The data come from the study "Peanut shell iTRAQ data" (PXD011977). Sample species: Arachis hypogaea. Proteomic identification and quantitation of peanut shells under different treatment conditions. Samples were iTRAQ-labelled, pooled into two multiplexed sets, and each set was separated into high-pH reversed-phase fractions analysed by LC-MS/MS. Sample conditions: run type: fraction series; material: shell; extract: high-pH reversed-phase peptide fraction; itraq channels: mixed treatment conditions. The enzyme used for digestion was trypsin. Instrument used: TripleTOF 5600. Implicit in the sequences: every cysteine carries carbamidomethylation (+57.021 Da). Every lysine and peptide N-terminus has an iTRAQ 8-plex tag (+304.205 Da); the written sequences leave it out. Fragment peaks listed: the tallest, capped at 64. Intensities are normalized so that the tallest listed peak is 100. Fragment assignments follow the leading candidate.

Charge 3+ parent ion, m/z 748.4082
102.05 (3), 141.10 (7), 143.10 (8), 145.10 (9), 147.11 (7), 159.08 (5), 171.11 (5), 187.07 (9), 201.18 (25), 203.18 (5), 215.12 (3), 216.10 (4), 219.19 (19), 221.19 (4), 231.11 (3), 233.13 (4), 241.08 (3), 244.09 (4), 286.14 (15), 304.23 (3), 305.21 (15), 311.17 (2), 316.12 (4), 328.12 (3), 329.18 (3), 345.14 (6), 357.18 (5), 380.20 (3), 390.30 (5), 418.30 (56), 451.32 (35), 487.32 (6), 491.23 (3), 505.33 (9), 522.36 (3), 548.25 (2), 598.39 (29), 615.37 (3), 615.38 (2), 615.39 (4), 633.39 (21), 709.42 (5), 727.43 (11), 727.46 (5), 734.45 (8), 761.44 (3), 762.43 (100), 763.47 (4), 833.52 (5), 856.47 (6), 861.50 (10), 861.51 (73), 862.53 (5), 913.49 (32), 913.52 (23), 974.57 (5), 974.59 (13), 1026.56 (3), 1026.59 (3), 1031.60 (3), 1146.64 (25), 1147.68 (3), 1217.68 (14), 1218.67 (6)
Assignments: 159.08 internal DA-28, 171.11 internal LG, 187.07 internal DA, 216.10 internal SQ, 244.09 internal GDA, 286.14 internal LGD, 305.21 intact tag, 316.12 internal GEE, 345.14 internal SQE, 357.18 internal QEV, 390.30 a1, 418.30 b1, 451.32 y1, 487.32 b2-18, 505.33 b2, 598.39 y2, 615.38 b3-18, 633.39 b3, 709.42 y3-18, 727.43 y3, 762.43 b4, 856.47 y4, 861.50 b5, 913.49 y5, 974.59 b6, 1026.59 y6, 1031.60 b7, 1146.64 b8, 1217.68 b9
Likeliest peptide: ISQEVLGDALGEEFK (very high, 99%)
PTMs: only the fixed ones | Formula: C86[13C]14H163N23[15N]2O32 | Error: -12.4 ppm | Matched intensity: 63% | Bond coverage: 14 of 14 | Neutral mass: 2242.203 Da | Stretches of unproven order: none